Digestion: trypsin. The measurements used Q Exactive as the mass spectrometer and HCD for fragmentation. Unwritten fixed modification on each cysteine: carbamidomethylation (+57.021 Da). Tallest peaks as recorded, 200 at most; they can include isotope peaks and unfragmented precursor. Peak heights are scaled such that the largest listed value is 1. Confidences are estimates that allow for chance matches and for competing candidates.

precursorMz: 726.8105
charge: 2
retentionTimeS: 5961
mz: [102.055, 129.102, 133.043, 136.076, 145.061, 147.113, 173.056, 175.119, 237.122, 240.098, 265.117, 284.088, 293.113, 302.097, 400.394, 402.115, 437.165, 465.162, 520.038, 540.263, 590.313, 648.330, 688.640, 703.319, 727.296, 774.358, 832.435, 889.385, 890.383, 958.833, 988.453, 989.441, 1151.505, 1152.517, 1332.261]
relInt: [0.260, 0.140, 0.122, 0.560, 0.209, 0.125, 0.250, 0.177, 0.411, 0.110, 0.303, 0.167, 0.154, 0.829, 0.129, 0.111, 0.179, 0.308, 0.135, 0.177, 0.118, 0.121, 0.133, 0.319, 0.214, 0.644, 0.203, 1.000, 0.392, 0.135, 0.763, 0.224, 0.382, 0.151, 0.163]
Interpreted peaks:
m/z 175.119: y_1
m/z 540.263: y_4
m/z 703.319: y_5
m/z 774.358: y_6
m/z 889.385: y_7
m/z 988.453: y_8
m/z 1151.505: y_9
m/z 173.056: b_2
m/z 302.097: b_3
m/z 465.162: b_4
m/z 284.088: b_3-H2O
m/z 145.061: a_2
m/z 437.165: a_4
m/z 265.117: internal EY-CO
m/z 293.113: internal EY
m/z 102.055: immonium E
m/z 136.076: immonium Y
m/z 890.383: y_7 M+1
m/z 1152.517: y_9 M+1
Assignment: N[Deamidated]GEYVDAYYMAR, confident
Elemental formula: C64H89N15O22S
Theoretical neutral mass: 1451.6027 Da
Precursor error: +2.6 ppm
Cleavages seen: 8 of 11
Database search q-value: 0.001
Observed mass: 1451.606 Da
Order taken from the database: N1-G2, Y9-A11